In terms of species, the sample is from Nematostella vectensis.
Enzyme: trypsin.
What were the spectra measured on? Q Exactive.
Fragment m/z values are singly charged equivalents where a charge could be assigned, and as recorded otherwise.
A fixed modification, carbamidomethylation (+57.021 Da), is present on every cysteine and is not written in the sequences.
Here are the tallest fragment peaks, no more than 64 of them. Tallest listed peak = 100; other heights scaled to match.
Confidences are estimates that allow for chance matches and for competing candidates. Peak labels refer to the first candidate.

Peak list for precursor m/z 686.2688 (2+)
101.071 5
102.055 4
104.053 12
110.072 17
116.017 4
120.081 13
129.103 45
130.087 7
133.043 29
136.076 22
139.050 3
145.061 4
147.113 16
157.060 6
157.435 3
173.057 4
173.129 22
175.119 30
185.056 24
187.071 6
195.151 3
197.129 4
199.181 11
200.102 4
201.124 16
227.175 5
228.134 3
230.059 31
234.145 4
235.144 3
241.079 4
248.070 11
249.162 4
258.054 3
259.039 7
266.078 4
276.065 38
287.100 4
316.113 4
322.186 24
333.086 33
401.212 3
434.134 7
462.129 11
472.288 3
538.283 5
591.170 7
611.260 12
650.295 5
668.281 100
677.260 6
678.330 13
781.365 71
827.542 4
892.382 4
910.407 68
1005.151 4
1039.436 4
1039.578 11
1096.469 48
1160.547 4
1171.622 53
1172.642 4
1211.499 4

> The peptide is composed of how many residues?
It has 11 residues.

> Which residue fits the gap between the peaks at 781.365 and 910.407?
For a gap of 129.042, the match is glutamate (E), with residue mass 129.043.

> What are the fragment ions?
102.06 = imm. E; 120.08 = imm. F; 133.04 = a1; 145.06 = internal DG-CO; 173.06 = internal DG; 175.12 = y1; 187.07 = internal GE; 248.07 = a2; 258.05 = b2-H2O; 276.07 = b2; 316.11 = internal GEE; 322.19 = y2; 333.09 = b3; 434.13 = a4; 462.13 = b4; 591.17 = b5; 611.26 = y4; 668.28 = y5; 677.26 = precursor-H2O²⁺; 781.37 = y6; 910.41 = y7; 1096.47 = y9; 1211.50 = y10

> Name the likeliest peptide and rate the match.
CDGEELGCEFR
Probability correct: 99%
Other contenders: n/a